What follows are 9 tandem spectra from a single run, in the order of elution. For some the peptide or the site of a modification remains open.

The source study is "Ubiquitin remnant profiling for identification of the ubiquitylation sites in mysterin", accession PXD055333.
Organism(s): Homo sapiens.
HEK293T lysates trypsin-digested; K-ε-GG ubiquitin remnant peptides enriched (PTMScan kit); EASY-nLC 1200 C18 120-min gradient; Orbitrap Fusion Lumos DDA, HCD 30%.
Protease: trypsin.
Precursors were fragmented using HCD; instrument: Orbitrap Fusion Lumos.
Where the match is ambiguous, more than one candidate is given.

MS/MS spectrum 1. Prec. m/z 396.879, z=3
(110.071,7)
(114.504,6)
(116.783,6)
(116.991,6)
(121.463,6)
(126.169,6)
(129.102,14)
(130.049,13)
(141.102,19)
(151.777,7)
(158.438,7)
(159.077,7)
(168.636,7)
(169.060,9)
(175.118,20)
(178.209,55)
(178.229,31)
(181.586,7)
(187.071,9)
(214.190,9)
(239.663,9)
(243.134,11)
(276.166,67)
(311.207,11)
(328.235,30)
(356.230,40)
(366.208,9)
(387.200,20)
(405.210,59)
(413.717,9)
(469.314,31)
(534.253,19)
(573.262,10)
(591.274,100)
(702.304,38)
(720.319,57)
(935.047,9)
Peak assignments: 175.12 y_1, 276.17 y_2, 405.21 y_3, 534.25 y_4, 591.27 y_5, 720.32 y_6, 356.23 b_2, 469.31 b_3, 387.20 y_3-H2O, 573.26 y_5-H2O, 702.30 y_6-H2O, 328.24 a_2, 159.08 internal EG-CO, 169.06 internal EG-H2O, 187.07 internal EG, 243.13 internal LE
Match: K[+114.0429]LLEGEETR - very high, 99%

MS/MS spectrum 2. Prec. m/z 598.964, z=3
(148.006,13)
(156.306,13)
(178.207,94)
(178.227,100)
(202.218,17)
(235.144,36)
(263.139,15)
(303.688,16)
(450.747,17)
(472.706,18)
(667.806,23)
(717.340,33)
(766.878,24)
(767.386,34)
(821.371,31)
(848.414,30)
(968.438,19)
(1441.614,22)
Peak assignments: 821.37 y_6, 968.44 y_7, 667.81 y_11++, 717.34 y_12++, 766.88 y_13++, 848.41 y_14++, 263.14 b_2, 235.14 a_2, 767.39 y_13++ isotope
Match: VYVVGTAHFSDDSK[+114.0429]R - high, 90%

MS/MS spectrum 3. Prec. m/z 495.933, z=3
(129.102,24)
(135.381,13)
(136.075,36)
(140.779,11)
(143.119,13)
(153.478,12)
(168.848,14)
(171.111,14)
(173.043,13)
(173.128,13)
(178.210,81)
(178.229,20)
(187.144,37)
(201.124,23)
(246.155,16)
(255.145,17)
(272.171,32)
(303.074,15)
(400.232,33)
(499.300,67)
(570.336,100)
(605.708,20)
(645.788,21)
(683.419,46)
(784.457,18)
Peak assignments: 272.17 y_2, 400.23 y_3, 499.30 y_4, 570.34 y_5, 683.42 y_6, 255.15 y_2-NH3, 143.12 internal AV-CO, 171.11 internal AV, 173.13 internal VT-CO, 201.12 internal VT
Match: EC[+57.0215]K[+114.0429]AVTLAVQPR - very high, 99%

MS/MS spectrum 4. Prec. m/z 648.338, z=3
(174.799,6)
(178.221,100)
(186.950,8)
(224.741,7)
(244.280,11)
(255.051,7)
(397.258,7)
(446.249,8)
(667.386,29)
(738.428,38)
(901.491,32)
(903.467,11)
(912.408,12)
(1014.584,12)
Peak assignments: 397.26 y_3, 667.39 y_6, 738.43 y_7, 901.49 y_8, 1014.58 y_9, 912.41 b_7-NH3
Match: QETK[+114.0429]EAQLYAAQAHLK - high, 90%

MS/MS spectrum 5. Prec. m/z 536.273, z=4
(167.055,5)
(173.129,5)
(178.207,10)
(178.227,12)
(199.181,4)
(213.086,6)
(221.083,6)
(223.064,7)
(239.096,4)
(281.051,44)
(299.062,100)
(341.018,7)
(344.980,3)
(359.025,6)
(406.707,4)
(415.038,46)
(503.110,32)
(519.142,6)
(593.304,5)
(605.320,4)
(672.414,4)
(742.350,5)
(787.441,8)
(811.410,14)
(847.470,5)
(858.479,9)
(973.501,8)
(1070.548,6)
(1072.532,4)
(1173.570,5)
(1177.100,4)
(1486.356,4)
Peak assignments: 672.41 y_5, 787.44 y_6, 858.48 y_7, 973.50 y_8, 1070.55 y_9, 811.41 b_8, 1072.53 b_10
Match: GTVRPANDFNPDADAK[+114.0429]ALR - high, 90%

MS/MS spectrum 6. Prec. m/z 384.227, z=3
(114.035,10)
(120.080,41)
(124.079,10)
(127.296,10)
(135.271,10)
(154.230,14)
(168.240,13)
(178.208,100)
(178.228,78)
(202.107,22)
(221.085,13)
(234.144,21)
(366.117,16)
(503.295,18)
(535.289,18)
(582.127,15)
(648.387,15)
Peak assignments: 234.14 y_2, 535.29 y_5, 648.39 y_6, 503.30 b_3, 120.08 Imm-F
Match: K[+114.0429]LFIGMISK - high, 90%

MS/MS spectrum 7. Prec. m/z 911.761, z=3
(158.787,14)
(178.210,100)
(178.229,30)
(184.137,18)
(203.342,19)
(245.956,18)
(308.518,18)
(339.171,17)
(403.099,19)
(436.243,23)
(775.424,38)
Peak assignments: 775.42 b_7
Match: AGK[+114.0429]VYAAATEDMDC[+57.0215]LTFGSPVLM[+15.9949]R - low, 60%

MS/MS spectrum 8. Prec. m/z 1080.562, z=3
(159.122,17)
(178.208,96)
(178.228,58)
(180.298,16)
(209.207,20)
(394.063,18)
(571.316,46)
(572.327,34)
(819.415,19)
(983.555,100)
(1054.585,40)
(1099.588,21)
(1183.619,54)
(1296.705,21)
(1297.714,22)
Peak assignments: 983.56 y_9, 1054.59 y_10, 1183.62 y_11, 1296.71 y_12, 819.42 b_6, 1297.71 y_12 isotope
Match: NEGK[+114.0429]LYPANFQGSNPVLLEAPVDSSPLIR - low, 60%

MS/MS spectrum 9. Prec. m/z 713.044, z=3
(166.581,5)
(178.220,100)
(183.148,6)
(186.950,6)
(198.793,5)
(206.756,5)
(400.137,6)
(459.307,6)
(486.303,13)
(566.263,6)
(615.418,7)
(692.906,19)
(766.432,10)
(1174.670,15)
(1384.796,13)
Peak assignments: 615.42 y_4, 1174.67 y_9, 1384.80 y_11, 692.91 y_11++, 766.43 y_12++
Match: EGAFSNFPISEETIK[+114.0429]LLK - low, 55%